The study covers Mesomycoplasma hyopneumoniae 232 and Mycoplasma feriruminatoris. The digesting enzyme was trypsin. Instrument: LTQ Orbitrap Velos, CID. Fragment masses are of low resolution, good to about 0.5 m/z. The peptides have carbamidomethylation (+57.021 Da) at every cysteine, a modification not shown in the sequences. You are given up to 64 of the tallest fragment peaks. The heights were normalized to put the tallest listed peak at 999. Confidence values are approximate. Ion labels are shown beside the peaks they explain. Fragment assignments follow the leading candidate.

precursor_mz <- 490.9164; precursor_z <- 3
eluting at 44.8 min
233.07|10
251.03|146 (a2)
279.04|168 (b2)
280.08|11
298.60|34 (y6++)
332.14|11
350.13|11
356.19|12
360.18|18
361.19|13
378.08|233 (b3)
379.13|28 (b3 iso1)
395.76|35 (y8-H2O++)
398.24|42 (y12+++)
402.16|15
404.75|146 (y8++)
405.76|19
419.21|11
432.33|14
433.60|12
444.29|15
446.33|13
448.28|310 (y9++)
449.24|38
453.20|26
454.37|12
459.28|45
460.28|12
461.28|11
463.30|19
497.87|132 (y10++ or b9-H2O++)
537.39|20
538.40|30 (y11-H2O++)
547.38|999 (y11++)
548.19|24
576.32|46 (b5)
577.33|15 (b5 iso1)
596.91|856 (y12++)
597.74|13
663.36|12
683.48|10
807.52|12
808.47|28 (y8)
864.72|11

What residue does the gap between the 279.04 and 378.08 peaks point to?
The match is valine (V): gap 99.04, residue mass 99.07.

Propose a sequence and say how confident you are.
DYVVVSPDHGGAVR (prob. 99%)

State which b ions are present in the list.
b2, b3 and b5.